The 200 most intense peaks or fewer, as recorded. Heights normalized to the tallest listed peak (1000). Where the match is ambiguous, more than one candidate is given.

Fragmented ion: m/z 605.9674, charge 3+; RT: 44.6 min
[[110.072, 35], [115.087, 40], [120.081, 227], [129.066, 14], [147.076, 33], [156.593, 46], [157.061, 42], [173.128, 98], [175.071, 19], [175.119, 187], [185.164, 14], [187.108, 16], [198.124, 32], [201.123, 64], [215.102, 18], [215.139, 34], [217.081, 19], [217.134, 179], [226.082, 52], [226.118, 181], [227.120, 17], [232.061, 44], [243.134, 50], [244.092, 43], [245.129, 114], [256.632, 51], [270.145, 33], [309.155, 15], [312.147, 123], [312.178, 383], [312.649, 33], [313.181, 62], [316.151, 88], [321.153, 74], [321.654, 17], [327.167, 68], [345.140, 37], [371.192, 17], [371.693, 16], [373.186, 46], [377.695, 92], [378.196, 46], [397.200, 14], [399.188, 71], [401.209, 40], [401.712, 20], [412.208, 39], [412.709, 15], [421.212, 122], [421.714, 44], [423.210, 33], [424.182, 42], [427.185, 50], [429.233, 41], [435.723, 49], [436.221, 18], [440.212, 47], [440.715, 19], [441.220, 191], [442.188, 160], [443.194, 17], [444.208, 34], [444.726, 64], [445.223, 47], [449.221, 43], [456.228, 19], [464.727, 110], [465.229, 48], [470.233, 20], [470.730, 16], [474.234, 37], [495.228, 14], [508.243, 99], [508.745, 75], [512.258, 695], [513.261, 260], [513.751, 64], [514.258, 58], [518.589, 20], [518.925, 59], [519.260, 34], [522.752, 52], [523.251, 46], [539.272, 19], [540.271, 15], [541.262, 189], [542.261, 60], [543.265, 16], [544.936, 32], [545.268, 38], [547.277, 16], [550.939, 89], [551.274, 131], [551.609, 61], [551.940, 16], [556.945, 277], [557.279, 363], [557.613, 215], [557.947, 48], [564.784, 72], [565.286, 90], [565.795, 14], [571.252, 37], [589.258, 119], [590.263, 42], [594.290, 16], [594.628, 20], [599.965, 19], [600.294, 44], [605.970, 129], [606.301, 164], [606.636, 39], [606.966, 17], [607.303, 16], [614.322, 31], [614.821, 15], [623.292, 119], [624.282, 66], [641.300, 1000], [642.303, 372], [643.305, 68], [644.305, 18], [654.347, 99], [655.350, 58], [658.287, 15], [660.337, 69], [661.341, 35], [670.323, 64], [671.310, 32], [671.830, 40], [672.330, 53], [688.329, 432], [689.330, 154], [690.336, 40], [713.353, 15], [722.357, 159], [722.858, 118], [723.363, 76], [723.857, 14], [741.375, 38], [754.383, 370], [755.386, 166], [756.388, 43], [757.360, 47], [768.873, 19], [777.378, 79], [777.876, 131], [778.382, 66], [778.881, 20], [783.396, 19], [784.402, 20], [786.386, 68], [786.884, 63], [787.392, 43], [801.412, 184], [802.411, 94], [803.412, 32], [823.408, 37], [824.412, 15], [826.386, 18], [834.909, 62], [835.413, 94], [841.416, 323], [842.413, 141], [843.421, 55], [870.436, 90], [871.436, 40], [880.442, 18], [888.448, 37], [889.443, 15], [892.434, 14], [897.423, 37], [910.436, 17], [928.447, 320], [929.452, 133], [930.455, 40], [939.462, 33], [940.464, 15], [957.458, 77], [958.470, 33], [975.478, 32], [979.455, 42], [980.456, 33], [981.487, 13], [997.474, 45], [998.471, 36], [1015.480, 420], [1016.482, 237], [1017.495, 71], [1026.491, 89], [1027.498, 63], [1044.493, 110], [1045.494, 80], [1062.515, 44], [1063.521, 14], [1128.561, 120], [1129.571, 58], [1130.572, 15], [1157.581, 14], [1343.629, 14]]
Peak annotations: 175.119 -> y_1; 312.178 -> y_2; 156.593 -> y_2²⁺; 441.220 -> y_3; 512.258 -> y_4; 256.632 -> y_4²⁺; 641.300 -> y_5; 321.153 -> y_5²⁺; 754.383 -> y_6; 377.695 -> y_6²⁺; 841.416 -> y_7; 421.212 -> y_7²⁺; 928.447 -> y_8; 464.727 -> y_8²⁺; 1015.480 -> y_9; 508.243 -> y_9²⁺; 1128.561 -> y_10; 564.784 -> y_10²⁺; 614.322 -> y_11²⁺; 671.830 -> y_12²⁺; 722.357 -> y_13²⁺; 786.386 -> y_14²⁺; 834.909 -> y_15²⁺; 556.945 -> y_15³⁺; 245.129 -> b_2; 373.186 -> b_3; 474.234 -> b_4; 589.258 -> b_5; 688.329 -> b_6; 801.412 -> b_7; 888.448 -> b_8; 975.478 -> b_9; 1062.515 -> b_10; 423.210 -> y_3-H2O; 495.228 -> y_4-NH3; 623.292 -> y_5-H2O; 312.147 -> y_5-H2O²⁺; 823.408 -> y_7-H2O; 412.208 -> y_7-H2O²⁺; 910.436 -> y_8-H2O; 997.474 -> y_9-H2O; 713.353 -> y_13-H2O²⁺; 777.378 -> y_14-H2O²⁺; 777.876 -> y_14-NH3²⁺; 456.228 -> b_4-H2O; 571.252 -> b_5-H2O; 670.323 -> b_6-H2O; 671.310 -> b_6-NH3; 783.396 -> b_7-H2O; 870.436 -> b_8-H2O; 957.458 -> b_9-H2O; 1044.493 -> b_10-H2O; 1157.581 -> b_11-H2O; 217.134 -> a_2; 660.337 -> a_6; 599.965 -> prec-H2O³⁺; 600.294 -> prec-NH3³⁺; 605.970 -> prec³⁺; 147.076 -> internal SS-CO; 157.061 -> internal SS-H2O; 173.128 -> internal LS-CO; 175.071 -> internal SS; 187.108 -> internal DV-CO; 198.124 -> internal PQ-CO; 201.123 -> internal LS; 215.102 -> internal DV; 215.139 -> internal LE-CO; 217.081 -> internal TD; 226.118 -> internal PQ; 243.134 -> internal LE; 309.155 -> internal PQT-H2O; 316.151 -> internal TDV; 327.167 -> internal PQT; 345.140 -> internal QTD; 429.233 -> internal TDVL; 444.208 -> internal QTDV; 541.262 -> internal PQTDV; 654.347 -> internal PQTDVL; 110.072 -> imm H; 120.081 -> imm F; 227.120 -> internal PQ M+1; 312.649 -> y_5-H2O²⁺ M+1; 313.181 -> y_2 M+1; 321.654 -> y_5²⁺ M+1; 378.196 -> y_6²⁺ M+1; 412.709 -> y_7-H2O²⁺ M+1; 421.714 -> y_7²⁺ M+1; 465.229 -> y_8²⁺ M+1; 508.745 -> y_9²⁺ M+1; 513.261 -> y_4 M+1; 542.261 -> internal PQTDV M+1; 543.265 -> internal PQTDV M+2; 557.279 -> y_15³⁺ M+1; 557.613 -> y_15³⁺ M+2; 557.947 -> y_15³⁺ M+3; 565.286 -> y_10²⁺ M+1; 590.263 -> b_5 M+1; 606.301 -> prec³⁺ M+1; 606.636 -> prec³⁺ M+2; 606.966 -> prec³⁺ M+3; 614.821 -> y_11²⁺ M+1; 642.303 -> y_5 M+1; 643.305 -> y_5 M+2; 644.305 -> y_5 M+3; 655.350 -> internal PQTDVL M+1; 661.341 -> a_6 M+1; 672.330 -> y_12²⁺ M+1; 689.330 -> b_6 M+1; 690.336 -> b_6 M+2; 722.858 -> y_13²⁺ M+1; 723.363 -> y_13²⁺ M+2; 755.386 -> y_6 M+1; 756.388 -> y_6 M+2; 778.382 -> y_14-NH3²⁺ M+1; 778.881 -> y_14-NH3²⁺ M+2; 786.884 -> y_14²⁺ M+1; 787.392 -> y_14²⁺ M+2; 802.411 -> b_7 M+1; 803.412 -> b_7 M+2; 824.412 -> y_7-H2O M+1; 835.413 -> y_15²⁺ M+1; 842.413 -> y_7 M+1; 843.421 -> y_7 M+2; 871.436 -> b_8-H2O M+1; 889.443 -> b_8 M+1; 929.452 -> y_8 M+1; 930.455 -> y_8 M+2; 958.470 -> b_9-H2O M+1; 998.471 -> y_9-H2O M+1; 1016.482 -> y_9 M+1; 1045.494 -> b_10-H2O M+1; 1063.521 -> b_10 M+1; 1129.571 -> y_10 M+1; 1130.572 -> y_10 M+2
Best hit: FPQTDVLSSSLEAEHR
Posterior probability: 0.99
Next best: none found
Modifications: none
Formula: C78H122N22O28
Theoretical neutral mass: 1814.8799 Da
Share of listed intensity explained: 84%
Organism: Homo sapiens
Precursor neutral mass: 1814.880 Da
Order not shown by the fragments: none

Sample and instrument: The sample material stems from Homo sapiens. The data were collected using HCD fragmentation.